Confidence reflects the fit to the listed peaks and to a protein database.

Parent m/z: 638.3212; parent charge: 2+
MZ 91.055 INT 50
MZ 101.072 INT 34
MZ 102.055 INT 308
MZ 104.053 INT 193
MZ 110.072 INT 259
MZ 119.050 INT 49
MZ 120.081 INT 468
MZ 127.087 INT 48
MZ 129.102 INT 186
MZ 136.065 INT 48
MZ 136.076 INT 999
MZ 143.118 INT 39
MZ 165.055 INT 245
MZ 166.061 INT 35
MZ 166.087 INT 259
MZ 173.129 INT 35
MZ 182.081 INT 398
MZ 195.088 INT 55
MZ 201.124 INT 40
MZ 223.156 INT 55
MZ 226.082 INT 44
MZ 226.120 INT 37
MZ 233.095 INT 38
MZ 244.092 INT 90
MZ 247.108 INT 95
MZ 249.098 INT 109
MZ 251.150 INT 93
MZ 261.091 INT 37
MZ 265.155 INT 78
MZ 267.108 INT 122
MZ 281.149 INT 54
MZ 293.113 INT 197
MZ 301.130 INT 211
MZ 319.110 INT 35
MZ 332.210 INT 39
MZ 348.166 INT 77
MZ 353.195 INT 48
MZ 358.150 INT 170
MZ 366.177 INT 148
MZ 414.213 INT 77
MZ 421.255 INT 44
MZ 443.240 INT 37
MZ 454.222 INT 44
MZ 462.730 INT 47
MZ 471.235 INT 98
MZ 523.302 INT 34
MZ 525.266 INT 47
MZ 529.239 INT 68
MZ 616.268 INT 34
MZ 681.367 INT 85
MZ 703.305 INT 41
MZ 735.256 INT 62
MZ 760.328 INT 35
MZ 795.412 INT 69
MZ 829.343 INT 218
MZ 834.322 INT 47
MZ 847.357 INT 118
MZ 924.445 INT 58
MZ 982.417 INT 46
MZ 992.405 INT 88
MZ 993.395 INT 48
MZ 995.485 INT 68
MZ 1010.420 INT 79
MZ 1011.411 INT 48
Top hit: GHYLPLNEAVY
Assignment confidence: 0.99
Mass error: -1.3 ppm
Explained intensity: 40%
Backbone bonds with an ion: 8 of 10
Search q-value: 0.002
Protein match: Long-chain fatty acid transport protein 1 (SLC27A1, Q6PCB7)
Position in protein: 626-636
Residues the ladder does not order: G1-H2, P5-L6
Identified fragments:
MZ 91.055 INT 50 n/a
MZ 101.072 INT 34 n/a
MZ 102.055 INT 308 Imm-E
MZ 104.053 INT 193 n/a
MZ 110.072 INT 259 Imm-H
MZ 119.050 INT 49 n/a
MZ 120.081 INT 468 n/a
MZ 127.087 INT 48 n/a
MZ 129.102 INT 186 n/a
MZ 136.065 INT 48 n/a
MZ 136.076 INT 999 Imm-Y
MZ 143.118 INT 39 n/a
MZ 165.055 INT 245 n/a
MZ 166.061 INT 35 n/a
MZ 166.087 INT 259 n/a
MZ 173.129 INT 35 n/a
MZ 182.081 INT 398 y1
MZ 195.088 INT 55 b2
MZ 201.124 INT 40 n/a
MZ 223.156 INT 55 n/a
MZ 226.082 INT 44 n/a
MZ 226.120 INT 37 n/a
MZ 233.095 INT 38 n/a
MZ 244.092 INT 90 n/a
MZ 247.108 INT 95 n/a
MZ 249.098 INT 109 n/a
MZ 251.150 INT 93 n/a
MZ 261.091 INT 37 n/a
MZ 265.155 INT 78 n/a
MZ 267.108 INT 122 n/a
MZ 281.149 INT 54 y2
MZ 293.113 INT 197 n/a
MZ 301.130 INT 211 n/a
MZ 319.110 INT 35 n/a
MZ 332.210 INT 39 n/a
MZ 348.166 INT 77 n/a
MZ 353.195 INT 48 n/a
MZ 358.150 INT 170 b3
MZ 366.177 INT 148 n/a
MZ 414.213 INT 77 internal-HYL
MZ 421.255 INT 44 n/a
MZ 443.240 INT 37 a4
MZ 454.222 INT 44 b8-NH3++
MZ 462.730 INT 47 b8++
MZ 471.235 INT 98 b4
MZ 523.302 INT 34 n/a
MZ 525.266 INT 47 internal-PLNEA
MZ 529.239 INT 68 n/a
MZ 616.268 INT 34 n/a
MZ 681.367 INT 85 b6
MZ 703.305 INT 41 n/a
MZ 735.256 INT 62 n/a
MZ 760.328 INT 35 n/a
MZ 795.412 INT 69 b7
MZ 829.343 INT 218 n/a
MZ 834.322 INT 47 n/a
MZ 847.357 INT 118 n/a
MZ 924.445 INT 58 b8
MZ 982.417 INT 46 n/a
MZ 992.405 INT 88 n/a
MZ 993.395 INT 48 n/a
MZ 995.485 INT 68 b9
MZ 1010.420 INT 79 n/a
MZ 1011.411 INT 48 n/a

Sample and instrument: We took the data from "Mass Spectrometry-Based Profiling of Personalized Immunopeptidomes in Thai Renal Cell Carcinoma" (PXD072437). The biological material was derived from Homo sapiens. Sample details: material: kidney tumour tissue; clinical group: renal cell carcinoma; extract: HLA class I immunopeptides (W6/32 immunoprecipitation); fraction: 4. Protease treatment was omitted before the peptides were measured. Source instrument: Q Exactive HF.